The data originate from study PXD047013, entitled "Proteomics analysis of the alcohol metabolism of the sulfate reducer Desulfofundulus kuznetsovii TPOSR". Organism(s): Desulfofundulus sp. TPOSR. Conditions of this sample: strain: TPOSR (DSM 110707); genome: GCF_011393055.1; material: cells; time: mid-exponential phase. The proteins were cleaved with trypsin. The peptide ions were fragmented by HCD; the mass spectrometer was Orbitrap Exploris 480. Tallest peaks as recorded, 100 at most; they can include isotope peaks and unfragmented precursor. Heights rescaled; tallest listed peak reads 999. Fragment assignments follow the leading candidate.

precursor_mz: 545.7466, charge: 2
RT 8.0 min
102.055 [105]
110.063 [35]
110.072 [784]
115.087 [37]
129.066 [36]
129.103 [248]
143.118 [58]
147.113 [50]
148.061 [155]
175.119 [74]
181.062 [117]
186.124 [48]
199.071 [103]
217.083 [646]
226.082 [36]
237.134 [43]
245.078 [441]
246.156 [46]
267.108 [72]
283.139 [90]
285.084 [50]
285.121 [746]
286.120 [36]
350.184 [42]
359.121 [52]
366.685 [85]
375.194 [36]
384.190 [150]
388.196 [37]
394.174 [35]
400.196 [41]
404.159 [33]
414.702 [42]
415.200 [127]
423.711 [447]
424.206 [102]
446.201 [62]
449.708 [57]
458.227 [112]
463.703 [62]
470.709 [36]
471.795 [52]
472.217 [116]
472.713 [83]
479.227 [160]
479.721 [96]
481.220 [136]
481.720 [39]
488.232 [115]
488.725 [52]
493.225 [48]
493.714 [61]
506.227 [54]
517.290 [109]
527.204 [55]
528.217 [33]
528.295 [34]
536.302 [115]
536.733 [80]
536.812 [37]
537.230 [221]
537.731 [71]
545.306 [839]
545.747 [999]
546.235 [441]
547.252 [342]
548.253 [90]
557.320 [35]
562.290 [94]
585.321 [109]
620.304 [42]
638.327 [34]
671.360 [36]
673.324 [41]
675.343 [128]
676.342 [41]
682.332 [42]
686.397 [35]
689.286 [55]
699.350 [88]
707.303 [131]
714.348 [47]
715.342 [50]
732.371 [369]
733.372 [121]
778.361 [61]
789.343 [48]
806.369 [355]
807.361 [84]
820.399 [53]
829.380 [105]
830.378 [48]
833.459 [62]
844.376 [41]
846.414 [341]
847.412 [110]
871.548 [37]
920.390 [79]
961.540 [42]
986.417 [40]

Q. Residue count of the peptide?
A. Its length is 9 residues.

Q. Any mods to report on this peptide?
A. No, none.

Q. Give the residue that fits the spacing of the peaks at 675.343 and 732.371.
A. The difference is 57.028, which corresponds to glycine (G), residue mass 57.021.

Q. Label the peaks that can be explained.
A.
* 102.055 = imm. E
* 110.072 = imm. H
* 148.061 = y1
* 186.124 = int. GK
* 217.083 = a2
* 237.134 = int. VH
* 245.078 = b2
* 267.108 = y2-18
* 285.121 = y2
* 359.121 = b3
* 366.685 = y6^2+
* 384.190 = y3
* 400.196 = int. YVH
* 414.702 = y7-18^2+
* 415.200 = y7-17^2+
* 423.711 = y7^2+
* 463.703 = b8-17^2+
* 472.217 = b8^2+
* 479.227 = y8-18^2+
* 479.721 = y8-17^2+
* 488.232 = y8^2+
* 528.295 = int. KYVH
* 537.230 = precursor-17^2+
* 537.731 = precursor-17^2+ 13C
* 545.747 = precursor^2+
* 675.343 = y5
* 676.342 = y5 13C
* 689.286 = b6-18
* 707.303 = b6
* 715.342 = y6-17
* 732.371 = y6
* 733.372 = y6 13C
* 789.343 = b7-17
* 806.369 = b7
* 829.380 = y7-17
* 830.378 = y7-17 13C
* 846.414 = y7
* 847.412 = y7 13C

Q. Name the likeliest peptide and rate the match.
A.
1. DENGKYVHE	confident

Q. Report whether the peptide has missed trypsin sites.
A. 1 found, after K5.

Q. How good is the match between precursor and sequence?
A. m/z calculated: 545.7436. Resulting error: +5.4 ppm.

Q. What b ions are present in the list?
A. b2, b3, b6, b7 and b8.

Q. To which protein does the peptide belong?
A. Adenosine-5'-phosphosulfate reductase alpha subunit (apsA, Q8VRT8, Desulfofundulus thermobenzoicus), residues 58 to 66; the same sequence is also encoded elsewhere (other genes: 1).